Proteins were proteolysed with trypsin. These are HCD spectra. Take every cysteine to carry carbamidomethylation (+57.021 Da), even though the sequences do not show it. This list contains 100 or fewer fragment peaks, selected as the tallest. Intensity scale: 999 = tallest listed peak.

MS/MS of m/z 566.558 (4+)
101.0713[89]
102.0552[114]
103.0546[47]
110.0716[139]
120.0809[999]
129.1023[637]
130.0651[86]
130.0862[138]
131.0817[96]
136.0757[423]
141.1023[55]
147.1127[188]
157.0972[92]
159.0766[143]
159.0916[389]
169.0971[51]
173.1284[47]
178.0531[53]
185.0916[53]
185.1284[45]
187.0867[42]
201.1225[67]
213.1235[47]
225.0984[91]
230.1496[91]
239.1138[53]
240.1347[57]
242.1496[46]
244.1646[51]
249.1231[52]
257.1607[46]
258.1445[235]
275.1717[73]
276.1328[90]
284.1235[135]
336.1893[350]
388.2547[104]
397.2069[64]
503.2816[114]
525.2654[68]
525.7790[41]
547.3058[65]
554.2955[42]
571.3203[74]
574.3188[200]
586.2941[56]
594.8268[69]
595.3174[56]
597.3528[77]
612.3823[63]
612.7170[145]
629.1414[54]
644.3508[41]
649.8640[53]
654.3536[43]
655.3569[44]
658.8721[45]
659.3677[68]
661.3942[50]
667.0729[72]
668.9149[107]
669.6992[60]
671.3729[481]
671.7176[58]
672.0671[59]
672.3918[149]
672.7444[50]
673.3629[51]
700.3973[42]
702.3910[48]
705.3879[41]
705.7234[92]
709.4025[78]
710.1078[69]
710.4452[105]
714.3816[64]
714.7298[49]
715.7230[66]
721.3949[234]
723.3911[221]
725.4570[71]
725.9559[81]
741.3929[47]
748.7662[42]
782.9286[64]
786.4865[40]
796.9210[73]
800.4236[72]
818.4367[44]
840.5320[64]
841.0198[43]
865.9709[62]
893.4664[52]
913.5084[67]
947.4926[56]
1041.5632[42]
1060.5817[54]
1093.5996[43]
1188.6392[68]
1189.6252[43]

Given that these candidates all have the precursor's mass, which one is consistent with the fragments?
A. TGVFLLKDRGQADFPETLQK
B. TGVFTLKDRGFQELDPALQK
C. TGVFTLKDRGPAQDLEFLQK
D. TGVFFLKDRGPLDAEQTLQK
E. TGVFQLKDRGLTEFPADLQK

Option E: TGVFQLKDRGLTEFPADLQK. Count of matched b and y ions: 7 for A, 15 for B, 10 for C, 8 for D and 17 for E.

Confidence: almost certain, 99%
Peak assignments:
y1	147.1127
y2	275.1717
y3	388.2547
y4	503.2816
y5	574.3188
y6	671.3729
y6²⁺	336.1893
y7	818.4367
y8	947.4926
y15²⁺	865.9709
y18³⁺	702.3910
y19³⁺	721.3949
b2	159.0766
b3	258.1445
b12²⁺	658.8721
b13²⁺	723.3911
b14²⁺	796.9210
y1-H2O	129.1023
y1-NH3	130.0862
y2-H2O	257.1607
y6-NH3	654.3536
y7-H2O	800.4236
b3-H2O	240.1347
b12-H2O²⁺	649.8640
b13-H2O²⁺	714.3816
a2	131.0817
a3	230.1496
int(PA-CO)	141.1023
int(GV)	157.0972
int(PA)	169.0971
int(QL)	242.1496
int(FQ)	276.1328
int(PAD)	284.1235
int(PADL)	397.2069
int(PADLQ)	525.2654
imm(Q)	101.0713
imm(E)	102.0552
imm(F)	120.0809
b12²⁺+i	659.3677